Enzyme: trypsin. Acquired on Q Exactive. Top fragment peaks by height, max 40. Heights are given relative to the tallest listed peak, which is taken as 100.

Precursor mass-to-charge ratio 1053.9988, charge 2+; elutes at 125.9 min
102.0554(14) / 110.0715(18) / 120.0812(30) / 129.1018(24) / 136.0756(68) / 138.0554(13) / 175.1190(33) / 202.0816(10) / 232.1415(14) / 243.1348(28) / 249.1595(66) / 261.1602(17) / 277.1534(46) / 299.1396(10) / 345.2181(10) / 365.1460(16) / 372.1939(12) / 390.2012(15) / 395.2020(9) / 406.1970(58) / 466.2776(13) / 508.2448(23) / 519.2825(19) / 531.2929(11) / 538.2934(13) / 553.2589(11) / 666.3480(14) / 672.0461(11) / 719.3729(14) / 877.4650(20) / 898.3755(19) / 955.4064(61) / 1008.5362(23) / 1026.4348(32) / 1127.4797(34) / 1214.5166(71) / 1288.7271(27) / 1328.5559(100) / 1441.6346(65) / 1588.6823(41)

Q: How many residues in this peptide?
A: A total of 21 residues.

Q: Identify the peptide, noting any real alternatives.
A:
#1 YIELFLNSTAGGGSGMGGYGR: 0.99

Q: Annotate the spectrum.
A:
102.06: immonium E
120.08: immonium F
136.08: immonium Y
175.12: y1
202.08: internal-NS
232.14: y2
243.13: internal-IE
249.16: a2
261.16: internal-LF
277.15: b2
390.20: internal-ELF
395.20: y3
406.20: b3
519.28: b4
666.35: b5
898.38: y10
955.41: y11
1026.43: y12
1127.48: y13
1214.52: y14
1328.56: y15
1441.63: y16